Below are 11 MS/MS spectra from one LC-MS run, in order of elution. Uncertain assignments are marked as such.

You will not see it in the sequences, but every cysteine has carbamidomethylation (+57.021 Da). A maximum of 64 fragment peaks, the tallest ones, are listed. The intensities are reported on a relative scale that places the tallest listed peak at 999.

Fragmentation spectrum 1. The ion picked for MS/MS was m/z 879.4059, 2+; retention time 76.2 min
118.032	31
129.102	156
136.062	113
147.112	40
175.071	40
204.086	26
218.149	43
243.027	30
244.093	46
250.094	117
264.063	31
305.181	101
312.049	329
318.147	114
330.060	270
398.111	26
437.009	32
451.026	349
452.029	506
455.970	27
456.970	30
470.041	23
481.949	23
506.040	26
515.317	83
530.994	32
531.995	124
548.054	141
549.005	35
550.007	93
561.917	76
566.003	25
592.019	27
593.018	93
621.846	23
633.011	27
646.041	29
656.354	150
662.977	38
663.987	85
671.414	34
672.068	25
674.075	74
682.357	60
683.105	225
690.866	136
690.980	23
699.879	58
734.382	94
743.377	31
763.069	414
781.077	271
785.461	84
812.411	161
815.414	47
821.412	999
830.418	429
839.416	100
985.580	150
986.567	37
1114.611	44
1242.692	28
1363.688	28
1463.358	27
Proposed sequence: SSSSS[+79.9663]QESLNRPLSAK [fairly confident]
Calculated monoisotopic mass: 1756.7993 Da
Bonds covered: 10 of 15
Source protein: CLIP-associating protein 1 (CLASP1, Q7Z460)
Assignments: 129.10 = y(1)-H2O | 147.11 = y(1) | 175.07 = b(2) | 218.15 = y(2) | 244.09 = b(3)-H2O | 305.18 = y(3) | 515.32 = y(5) | 621.85 = y(11)++ | 656.35 = y(12)-H3PO4++ | 671.41 = y(6) | 743.38 = y(14)-H3PO4++ | 785.46 = y(7) | 830.42 = precursor-H3PO4++ | 985.58 = y(9) | 1114.61 = y(10)

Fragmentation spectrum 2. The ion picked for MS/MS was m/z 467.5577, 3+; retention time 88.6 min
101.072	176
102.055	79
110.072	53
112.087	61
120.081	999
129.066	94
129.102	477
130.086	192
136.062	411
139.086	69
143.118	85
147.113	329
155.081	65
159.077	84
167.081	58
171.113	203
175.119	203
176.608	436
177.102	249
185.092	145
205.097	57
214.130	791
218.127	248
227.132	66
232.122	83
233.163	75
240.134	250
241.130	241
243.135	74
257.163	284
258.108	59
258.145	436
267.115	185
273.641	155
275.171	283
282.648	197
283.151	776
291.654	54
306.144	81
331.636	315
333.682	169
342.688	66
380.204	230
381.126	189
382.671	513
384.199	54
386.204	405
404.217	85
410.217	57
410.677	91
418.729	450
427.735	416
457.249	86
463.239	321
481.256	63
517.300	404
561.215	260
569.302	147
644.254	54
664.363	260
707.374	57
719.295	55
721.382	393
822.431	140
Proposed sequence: RGS[+79.9663]PTTGFIEQK [confident]
Calculated monoisotopic mass: 1399.6497 Da
Bonds covered: 9 of 11
Source protein: Protein FAM83H (FAM83H, Q6ZRV2)
Assignments: 101.07 = immonium Q | 102.06 = immonium E | 112.09 = immonium R-NH3 | 120.08 = immonium F | 129.10 = y(1)-H2O | 130.09 = y(1)-NH3 | 147.11 = y(1) | 159.08 = internal-TG | 177.10 = internal-GF-CO | 205.10 = internal-GF | 214.13 = b(2) | 241.13 = b(5)-H3PO4++ | 243.14 = internal-IE | 257.16 = y(2)-H2O | 258.11 = internal-EQ | 258.15 = y(2)-NH3 | 275.17 = y(2) | 283.15 = b(3)-H3PO4 | 291.65 = b(6)-H3PO4++ | 306.14 = internal-TGF | 331.64 = b(6)-H2O++ | 380.20 = b(4)-H3PO4 | 381.13 = b(3) | 386.20 = y(3)-H2O | 404.22 = y(3) | 481.26 = b(5)-H3PO4 | 517.30 = y(4) | 561.22 = b(5)-H2O | 664.36 = y(5) | 719.30 = b(7)-H2O | 721.38 = y(6) | 822.43 = y(7)

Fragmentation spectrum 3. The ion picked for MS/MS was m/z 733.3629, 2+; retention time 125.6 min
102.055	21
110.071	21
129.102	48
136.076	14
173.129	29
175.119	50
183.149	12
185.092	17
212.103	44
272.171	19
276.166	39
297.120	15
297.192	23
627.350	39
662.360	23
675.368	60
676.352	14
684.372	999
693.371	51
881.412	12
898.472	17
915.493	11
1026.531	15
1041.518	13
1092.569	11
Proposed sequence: GGPLQALTRES[+79.9663]TR [tentative]; or GGPLQALT[+79.9663]RESTR [doubtful]
Source protein: Lamina-associated polypeptide 2, isoforms beta/gamma (TMPO, P42167)
Assignments, taking the likeliest candidate: 102.06 = immonium E | 175.12 = y(1) | 212.10 = b(3) | 276.17 = y(2) | 627.35 = y(11)-H3PO4++ | 676.35 = y(11)++ | 684.37 = precursor-H3PO4++ | 915.49 = y(8)-H3PO4 | 1092.57 = b(11)-H3PO4

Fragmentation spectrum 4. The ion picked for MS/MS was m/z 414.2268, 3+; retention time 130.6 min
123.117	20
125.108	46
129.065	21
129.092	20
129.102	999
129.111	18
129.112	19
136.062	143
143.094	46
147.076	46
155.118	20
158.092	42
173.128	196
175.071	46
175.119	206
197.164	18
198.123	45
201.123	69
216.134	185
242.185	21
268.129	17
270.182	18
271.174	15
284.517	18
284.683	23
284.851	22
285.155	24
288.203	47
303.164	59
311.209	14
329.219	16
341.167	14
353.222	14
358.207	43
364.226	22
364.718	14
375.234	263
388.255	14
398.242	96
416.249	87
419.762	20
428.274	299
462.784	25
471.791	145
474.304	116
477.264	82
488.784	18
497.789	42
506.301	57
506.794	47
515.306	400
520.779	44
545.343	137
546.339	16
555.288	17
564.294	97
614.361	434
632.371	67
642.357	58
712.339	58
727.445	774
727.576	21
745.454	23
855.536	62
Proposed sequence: LSSKLS[+79.9663]AVSLR [confident]
Calculated monoisotopic mass: 1239.6588 Da
Bonds covered: 10 of 10
Source protein: Sorting nexin-17 (SNX17, Q15036)
Assignments: 129.11 = immonium R | 147.08 = internal-SS-CO | 158.09 = y(1)-NH3 | 173.13 = a(2) | 175.07 = internal-SS | 175.12 = y(1) | 198.12 = internal-SK-H2O | 201.12 = b(2) | 216.13 = internal-SK | 242.19 = internal-KL | 271.17 = y(2)-NH3 | 285.16 = internal-SSK-H2O | 288.20 = y(2) | 303.16 = internal-SSK | 311.21 = internal-SKL-H2O | 329.22 = internal-SKL | 358.21 = y(3)-NH3 | 364.23 = y(7)-H3PO4++ | 375.23 = y(3) | 388.26 = a(4) | 398.24 = b(4)-H2O | 416.25 = b(4) | 428.27 = y(8)-H3PO4++ | 471.79 = y(9)-H3PO4++ | 474.30 = y(4) | 477.26 = y(8)++ | 515.31 = y(10)-H3PO4++ | 520.78 = y(9)++ | 545.34 = y(5) | 555.29 = y(10)-H2O++ | 564.29 = y(10)++ | 614.36 = y(6)-H3PO4 | 712.34 = y(6) | 727.45 = y(7)-H3PO4 | 855.54 = y(8)-H3PO4

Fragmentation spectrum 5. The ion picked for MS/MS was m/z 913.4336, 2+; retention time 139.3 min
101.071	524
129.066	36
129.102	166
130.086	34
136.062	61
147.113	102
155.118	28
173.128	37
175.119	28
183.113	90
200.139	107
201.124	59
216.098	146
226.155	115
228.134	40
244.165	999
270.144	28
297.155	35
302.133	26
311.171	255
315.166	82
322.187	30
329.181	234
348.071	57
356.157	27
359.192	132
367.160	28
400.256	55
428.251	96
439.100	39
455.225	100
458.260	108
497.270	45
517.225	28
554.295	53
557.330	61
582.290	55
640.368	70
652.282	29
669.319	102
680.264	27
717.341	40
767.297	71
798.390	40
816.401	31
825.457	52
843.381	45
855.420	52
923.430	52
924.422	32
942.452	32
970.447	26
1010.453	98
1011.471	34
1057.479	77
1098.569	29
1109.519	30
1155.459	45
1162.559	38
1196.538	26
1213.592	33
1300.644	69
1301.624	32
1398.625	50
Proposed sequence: LSQVSDSVSGQT[+79.9663]VVDPK [confident]
Calculated monoisotopic mass: 1824.8506 Da
Bonds covered: 11 of 16
Source protein: Pre-mRNA-processing factor 6 (PRPF6, O94906)
Assignments: 101.07 = immonium Q | 129.10 = y(1)-H2O | 130.09 = y(1)-NH3 | 147.11 = y(1) | 173.13 = a(2) | 183.11 = b(2)-H2O | 200.14 = internal-QV-CO | 201.12 = b(2) | 216.10 = internal-SQ | 226.16 = y(2)-H2O | 228.13 = internal-QV | 244.17 = y(2) | 297.16 = internal-SQV-H2O | 302.13 = internal-VSD | 311.17 = b(3)-H2O | 315.17 = internal-SQV | 329.18 = b(3) | 359.19 = y(3) | 400.26 = a(4) | 428.25 = b(4) | 458.26 = y(4) | 497.27 = b(5)-H2O | 557.33 = y(5) | 640.37 = y(6)-H3PO4 | 717.34 = b(7) | 798.39 = b(8)-H2O | 816.40 = b(8) | 923.43 = y(8) | 942.45 = b(10)-H2O | 1010.45 = y(9) | 1098.57 = y(11)-H3PO4 | 1109.52 = y(10) | 1213.59 = y(12)-H3PO4 | 1300.64 = y(13)-H3PO4 | 1398.63 = y(13)

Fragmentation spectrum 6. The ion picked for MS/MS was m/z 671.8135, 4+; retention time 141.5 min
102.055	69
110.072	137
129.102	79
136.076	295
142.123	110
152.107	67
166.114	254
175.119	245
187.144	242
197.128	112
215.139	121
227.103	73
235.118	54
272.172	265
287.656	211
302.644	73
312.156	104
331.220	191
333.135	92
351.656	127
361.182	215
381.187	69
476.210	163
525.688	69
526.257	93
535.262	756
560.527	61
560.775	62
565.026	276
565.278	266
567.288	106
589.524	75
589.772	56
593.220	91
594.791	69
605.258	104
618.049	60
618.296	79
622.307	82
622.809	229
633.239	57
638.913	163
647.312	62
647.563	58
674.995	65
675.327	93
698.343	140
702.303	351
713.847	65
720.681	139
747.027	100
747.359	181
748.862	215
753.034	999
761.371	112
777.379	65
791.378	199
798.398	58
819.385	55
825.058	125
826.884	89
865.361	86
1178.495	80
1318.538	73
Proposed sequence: LTDPHRAPSDTGSLS[+79.9663]PPWDQDRR [leaning]; or LTDPHRAPSDTGS[+79.9663]LSPPWDQDRR [doubtful]
Source protein: Melanoma inhibitory activity protein 2 (MIA2, Q96PC5)
Assignments, taking the likeliest candidate: 110.07 = immonium H | 166.11 = y(2)++ | 175.12 = y(1) | 187.14 = a(2) | 197.13 = b(2)-H2O | 215.14 = b(2) | 287.66 = y(4)++ | 312.16 = b(3)-H2O | 331.22 = y(2) | 526.26 = y(8)-H2O++ | 535.26 = y(8)++ | 589.52 = y(20)++++ | 589.77 = y(20)++++ 13C | 647.31 = precursor-H3PO4++++ | 647.56 = precursor-H3PO4++++ 13C | 698.34 = y(12)-H3PO4++ | 748.86 = y(13)-H3PO4++

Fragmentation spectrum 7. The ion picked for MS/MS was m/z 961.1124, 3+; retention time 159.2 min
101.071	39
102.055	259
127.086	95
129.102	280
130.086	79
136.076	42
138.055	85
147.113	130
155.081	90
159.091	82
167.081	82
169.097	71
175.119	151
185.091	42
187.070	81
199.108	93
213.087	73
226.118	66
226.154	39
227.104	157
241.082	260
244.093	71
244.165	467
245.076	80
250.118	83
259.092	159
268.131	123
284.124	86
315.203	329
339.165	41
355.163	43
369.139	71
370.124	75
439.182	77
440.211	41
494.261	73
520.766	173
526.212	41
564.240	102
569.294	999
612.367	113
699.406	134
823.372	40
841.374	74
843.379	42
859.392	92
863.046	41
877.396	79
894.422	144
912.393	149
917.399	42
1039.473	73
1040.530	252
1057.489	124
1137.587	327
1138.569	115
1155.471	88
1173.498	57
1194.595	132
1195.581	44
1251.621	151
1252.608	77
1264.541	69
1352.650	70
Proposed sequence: AGPEGTS[+79.9663]PPTPTPSTATGGPPEDSPTVAPK [tentative]; or AGPEGTSPPT[+79.9663]PTPSTATGGPPEDSPTVAPK [doubtful]; or AGPEGT[+79.9663]SPPTPTPSTATGGPPEDSPTVAPK [doubtful]; or AGPEGTSPPTPT[+79.9663]PSTATGGPPEDSPTVAPK [doubtful]
Source protein: Histone-lysine N-methyltransferase 2B (KMT2B, Q9UMN6)
Assignments, taking the likeliest candidate: 101.07 = a(2) | 102.06 = immonium E | 127.09 = internal-GP-CO | 129.10 = y(1)-H2O | 130.09 = y(1)-NH3 | 147.11 = y(1) | 155.08 = internal-GP | 167.08 = internal-PS-H2O | 169.10 = internal-AP | 185.09 = internal-PS | 187.07 = internal-EG | 199.11 = internal-PT | 226.12 = b(3) | 226.15 = y(2)-H2O | 227.10 = internal-PE | 244.17 = y(2) | 245.08 = internal-ED | 284.12 = internal-GPE | 315.20 = y(3) | 355.16 = b(4) | 439.18 = internal-PPED | 494.26 = internal-PPTPT | 520.77 = y(10)++ | 526.21 = internal-PPEDS | 569.29 = y(11)++ | 612.37 = y(6) | 699.41 = y(7) | 877.40 = b(10)-H3PO4 | 1040.53 = y(10) | 1137.59 = y(11) | 1155.47 = b(12)-H2O | 1173.50 = b(12) | 1194.60 = y(12) | 1251.62 = y(13) | 1352.65 = y(14)

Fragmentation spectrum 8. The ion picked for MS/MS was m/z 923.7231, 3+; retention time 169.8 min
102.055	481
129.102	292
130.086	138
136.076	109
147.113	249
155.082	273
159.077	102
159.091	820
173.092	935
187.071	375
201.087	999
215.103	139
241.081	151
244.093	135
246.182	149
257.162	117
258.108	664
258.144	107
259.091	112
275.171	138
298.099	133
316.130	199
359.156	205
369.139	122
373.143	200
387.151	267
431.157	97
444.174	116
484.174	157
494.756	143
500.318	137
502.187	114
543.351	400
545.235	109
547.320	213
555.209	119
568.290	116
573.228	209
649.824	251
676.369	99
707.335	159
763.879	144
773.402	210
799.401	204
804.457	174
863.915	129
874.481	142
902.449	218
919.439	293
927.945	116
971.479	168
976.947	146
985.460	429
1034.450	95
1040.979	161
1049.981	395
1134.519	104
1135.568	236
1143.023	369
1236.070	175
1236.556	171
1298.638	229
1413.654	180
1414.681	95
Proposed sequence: AEGEWEDQEALDYFS[+79.9663]DKESGKQK [confident]
Calculated monoisotopic mass: 2768.1491 Da
Bonds covered: 10 of 22
Source protein: Bcl-2-associated transcription factor 1 (BCLAF1, Q9NYF8)
Assignments: 102.06 = immonium E | 129.10 = y(1)-H2O | 130.09 = y(1)-NH3 | 136.08 = immonium Y | 147.11 = y(1) | 159.08 = internal-EG-CO | 159.09 = immonium W | 173.09 = a(2) | 187.07 = internal-EG | 201.09 = b(2) | 244.09 = internal-DQ | 257.16 = y(2)-H2O | 258.11 = b(3) | 258.14 = y(2)-NH3 | 275.17 = y(2) | 316.13 = internal-EW | 359.16 = a(4) | 369.14 = b(4)-H2O | 387.15 = b(4) | 431.16 = internal-WED | 444.17 = internal-DQEA | 494.76 = y(9)-H3PO4++ | 545.24 = a(5) | 547.32 = y(5) | 568.29 = y(10)-H3PO4++ | 573.23 = b(5) | 649.82 = y(11)-H3PO4++ | 676.37 = y(6) | 707.34 = y(12)-H3PO4++ | 763.88 = y(13)-H3PO4++ | 799.40 = y(14)-H3PO4++ | 804.46 = y(7) | 863.92 = y(15)-H3PO4++ | 902.45 = y(8)-NH3 | 927.95 = y(16)-H3PO4++ | 985.46 = y(17)-H3PO4++ | 1034.45 = y(17)++ | 1049.98 = y(18)-H3PO4++ | 1135.57 = y(10)-H3PO4 | 1143.02 = y(19)-H3PO4++ | 1298.64 = y(11)-H3PO4 | 1413.65 = y(12)-H3PO4

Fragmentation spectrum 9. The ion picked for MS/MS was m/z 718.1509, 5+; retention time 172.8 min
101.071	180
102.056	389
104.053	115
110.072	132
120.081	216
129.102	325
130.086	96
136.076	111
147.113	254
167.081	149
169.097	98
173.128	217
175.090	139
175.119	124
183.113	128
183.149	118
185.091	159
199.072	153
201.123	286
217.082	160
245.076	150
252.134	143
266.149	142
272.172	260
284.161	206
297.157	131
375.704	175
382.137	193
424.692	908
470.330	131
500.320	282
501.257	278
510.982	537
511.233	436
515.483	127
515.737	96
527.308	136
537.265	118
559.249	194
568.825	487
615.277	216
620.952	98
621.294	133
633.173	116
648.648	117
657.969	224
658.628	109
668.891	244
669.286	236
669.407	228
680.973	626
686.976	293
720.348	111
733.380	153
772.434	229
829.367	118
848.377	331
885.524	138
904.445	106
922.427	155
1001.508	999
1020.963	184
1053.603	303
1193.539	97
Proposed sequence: RRVS[+79.9663]GPDPKPGSNCSPAQSVLSEVPSVPTNGMAK [fairly confident]
Calculated monoisotopic mass: 3585.7069 Da
Bonds covered: 9 of 33
Source protein: Ubiquitin-like modifier-activating enzyme 1 (UBA1, P22314)
Assignments: 101.07 = immonium Q | 102.06 = immonium E | 104.05 = immonium M | 129.10 = y(1)-H2O | 130.09 = y(1)-NH3 | 147.11 = y(1) | 201.12 = y(2)-NH3 | 266.15 = internal-VPS-H2O | 284.16 = internal-VPS | 297.16 = internal-PAQ | 375.70 = b(7)-H3PO4++ | 424.69 = b(7)++ | 501.26 = y(10)++ | 537.27 = b(9)++ | 559.25 = b(15)+++ | 615.28 = b(17)+++ | 657.97 = b(18)+++ | 686.98 = b(19)+++ | 829.37 = b(15)-H2O++ | 848.38 = b(7) | 904.45 = y(9) | 1001.51 = y(10) | 1020.96 = b(19)-H2O++

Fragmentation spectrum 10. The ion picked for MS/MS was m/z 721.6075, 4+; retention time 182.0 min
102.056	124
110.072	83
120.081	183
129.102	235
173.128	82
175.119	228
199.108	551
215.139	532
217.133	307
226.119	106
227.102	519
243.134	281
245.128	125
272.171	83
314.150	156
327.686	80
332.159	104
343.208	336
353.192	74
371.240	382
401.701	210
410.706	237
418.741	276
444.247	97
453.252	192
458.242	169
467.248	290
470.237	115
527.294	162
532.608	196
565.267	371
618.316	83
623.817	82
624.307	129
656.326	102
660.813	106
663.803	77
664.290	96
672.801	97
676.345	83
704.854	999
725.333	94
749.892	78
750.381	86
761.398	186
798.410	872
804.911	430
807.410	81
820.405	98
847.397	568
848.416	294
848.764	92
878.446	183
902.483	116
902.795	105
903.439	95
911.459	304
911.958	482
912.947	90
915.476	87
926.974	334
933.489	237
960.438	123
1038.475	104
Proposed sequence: ELTNRHS[+79.9663]LPFSLPSQMEPRPDVPR [tentative]; or ELT[+79.9663]NRHSLPFSLPSQMEPRPDVPR [doubtful]
Source protein: E3 ubiquitin-protein ligase CBL (CBL, P22681)
Assignments, taking the likeliest candidate: 102.06 = a(1) | 110.07 = immonium H | 120.08 = immonium F | 175.12 = y(1) | 199.11 = internal-EP-CO | 215.14 = a(2) | 217.13 = internal-PF-CO | 227.10 = internal-EP | 243.13 = b(2) | 245.13 = internal-PF | 272.17 = y(2) | 314.15 = internal-PFS-H2O | 332.16 = internal-PFS | 371.24 = y(3) | 410.71 = b(7)-H3PO4++ | 418.74 = y(7)++ | 467.25 = b(8)-H3PO4++ | 470.24 = y(12)+++ | 618.32 = y(16)+++ | 656.33 = y(11)++ | 672.80 = b(11)-H2O++ | 704.85 = y(12)++ | 761.40 = y(13)++ | 804.91 = y(14)++ | 820.41 = b(7)-H3PO4 | 878.45 = y(15)++ | 926.97 = y(16)++ | 933.49 = b(8)-H3PO4

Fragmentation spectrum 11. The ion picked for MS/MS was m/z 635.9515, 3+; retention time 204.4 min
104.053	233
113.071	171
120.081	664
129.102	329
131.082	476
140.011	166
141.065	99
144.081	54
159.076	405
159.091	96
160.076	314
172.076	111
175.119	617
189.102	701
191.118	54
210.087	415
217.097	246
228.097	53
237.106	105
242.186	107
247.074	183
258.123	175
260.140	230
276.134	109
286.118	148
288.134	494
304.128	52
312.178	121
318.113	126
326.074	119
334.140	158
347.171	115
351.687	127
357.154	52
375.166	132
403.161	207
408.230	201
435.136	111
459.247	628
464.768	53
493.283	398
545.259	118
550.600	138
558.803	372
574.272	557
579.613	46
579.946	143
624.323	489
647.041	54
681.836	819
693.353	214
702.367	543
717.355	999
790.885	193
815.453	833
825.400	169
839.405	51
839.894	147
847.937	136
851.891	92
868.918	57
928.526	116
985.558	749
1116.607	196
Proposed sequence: ASS[+79.9663]FADMMGILKDFHR [confident]
Calculated monoisotopic mass: 1904.8314 Da
Bonds covered: 14 of 15
Source protein: Mitochondrial fission regulator 1-like (MTFR1L, Q9H019)
Assignments: 104.05 = immonium M | 120.08 = immonium F | 131.08 = a(2) | 141.07 = b(2)-H2O | 159.08 = b(2) | 175.12 = y(1) | 228.10 = b(3)-H3PO4 | 242.19 = internal-LK | 247.07 = internal-DM | 312.18 = y(2) | 318.11 = internal-ADM | 326.07 = b(3) | 334.14 = internal-FAD | 351.69 = y(5)++ | 375.17 = b(4)-H3PO4 | 408.23 = y(6)++ | 435.14 = internal-DMMG | 459.25 = y(3) | 464.77 = y(7)++ | 493.28 = y(8)++ | 558.80 = y(9)++ | 574.27 = y(4) | 624.32 = y(10)++ | 681.84 = y(11)++ | 702.37 = y(5) | 717.36 = y(12)++ | 790.89 = y(13)++ | 815.45 = y(6) | 825.40 = y(14)-H3PO4++ | 868.92 = y(15)-H3PO4++ | 985.56 = y(8) | 1116.61 = y(9)

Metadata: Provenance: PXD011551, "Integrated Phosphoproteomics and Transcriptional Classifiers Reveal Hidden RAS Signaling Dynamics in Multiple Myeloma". The material is from Homo sapiens. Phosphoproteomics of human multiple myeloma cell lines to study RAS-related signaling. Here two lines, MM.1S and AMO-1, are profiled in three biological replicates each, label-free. Cells lysed in guanidine HCl, trypsin digested, desalted on C18, phosphopeptides enriched by Fe3+-IMAC; nanoLC 3.5 h gradient on C18, Q Exactive Plus, data-dependent HCD, label-free. Sample conditions: health: multiple myeloma; strain: AMO-1; extract: phosphopeptide enrichment (Fe3+-IMAC). Peptides were generated by digestion with trypsin. The spectra come from Q Exactive Plus, and fragmentation was by HCD.